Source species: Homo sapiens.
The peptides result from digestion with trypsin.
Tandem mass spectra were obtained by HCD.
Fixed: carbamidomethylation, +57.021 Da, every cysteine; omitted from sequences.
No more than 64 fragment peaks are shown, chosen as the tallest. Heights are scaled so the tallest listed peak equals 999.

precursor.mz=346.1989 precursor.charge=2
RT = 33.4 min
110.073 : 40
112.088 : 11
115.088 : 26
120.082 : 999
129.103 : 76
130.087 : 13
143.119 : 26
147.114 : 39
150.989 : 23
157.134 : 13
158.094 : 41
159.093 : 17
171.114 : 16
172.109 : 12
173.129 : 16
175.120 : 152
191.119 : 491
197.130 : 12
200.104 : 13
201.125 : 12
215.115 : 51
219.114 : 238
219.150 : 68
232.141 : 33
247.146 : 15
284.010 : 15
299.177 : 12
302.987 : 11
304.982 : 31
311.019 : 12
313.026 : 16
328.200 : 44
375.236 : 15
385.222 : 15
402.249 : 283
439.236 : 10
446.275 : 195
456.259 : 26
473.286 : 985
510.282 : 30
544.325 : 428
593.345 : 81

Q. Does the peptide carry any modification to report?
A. No, there is none to report.

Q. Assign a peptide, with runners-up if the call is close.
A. FAAGLGR 99%

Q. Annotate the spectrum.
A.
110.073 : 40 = ?
112.088 : 11 = Imm-R-NH3
115.088 : 26 = ?
120.082 : 999 = Imm-F
129.103 : 76 = ?
130.087 : 13 = ?
143.119 : 26 = int(GL-CO)
147.114 : 39 = ?
150.989 : 23 = ?
157.134 : 13 = ?
158.094 : 41 = y1-NH3
159.093 : 17 = ?
171.114 : 16 = int(GL)
172.109 : 12 = ?
173.129 : 16 = ?
175.120 : 152 = y1
191.119 : 491 = a2
197.130 : 12 = ?
200.104 : 13 = int(AAG)
201.125 : 12 = ?
215.115 : 51 = y2-NH3
219.114 : 238 = b2
219.150 : 68 = ?
232.141 : 33 = y2
247.146 : 15 = ?
284.010 : 15 = ?
299.177 : 12 = ?
302.987 : 11 = ?
304.982 : 31 = ?
311.019 : 12 = ?
313.026 : 16 = ?
328.200 : 44 = y3-NH3
375.236 : 15 = ?
385.222 : 15 = y4-NH3
402.249 : 283 = y4
439.236 : 10 = ?
446.275 : 195 = ?
456.259 : 26 = y5-NH3
473.286 : 985 = y5
510.282 : 30 = ?
544.325 : 428 = y6
593.345 : 81 = ?

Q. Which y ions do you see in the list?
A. y1, y2, y4, y5 and y6.